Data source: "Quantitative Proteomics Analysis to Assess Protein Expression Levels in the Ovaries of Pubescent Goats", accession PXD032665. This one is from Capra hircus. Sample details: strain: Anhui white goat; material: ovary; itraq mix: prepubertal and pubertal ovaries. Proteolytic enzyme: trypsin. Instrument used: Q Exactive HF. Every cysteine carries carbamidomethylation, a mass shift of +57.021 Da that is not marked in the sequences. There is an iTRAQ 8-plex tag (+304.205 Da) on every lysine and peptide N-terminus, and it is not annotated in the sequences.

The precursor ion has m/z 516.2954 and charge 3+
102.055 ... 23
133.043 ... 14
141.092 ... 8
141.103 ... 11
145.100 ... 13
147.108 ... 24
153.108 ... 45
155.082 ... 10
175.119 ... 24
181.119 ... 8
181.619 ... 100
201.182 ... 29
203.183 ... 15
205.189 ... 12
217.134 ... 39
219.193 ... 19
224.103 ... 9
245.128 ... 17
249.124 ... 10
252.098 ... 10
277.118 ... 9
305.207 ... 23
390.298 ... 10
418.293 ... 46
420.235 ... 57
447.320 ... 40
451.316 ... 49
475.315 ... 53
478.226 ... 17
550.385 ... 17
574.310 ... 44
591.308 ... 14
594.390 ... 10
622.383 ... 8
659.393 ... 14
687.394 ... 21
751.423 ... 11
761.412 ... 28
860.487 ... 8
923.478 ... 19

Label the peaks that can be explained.
420.24 = b(1), 574.31 = b(3), 761.41 = y(7), 175.12 = y(1), 687.39 = b(4), 478.23 = y(4), 591.31 = y(5), 860.49 = y(8)

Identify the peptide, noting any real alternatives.
DPGIVGLLTSDR 99%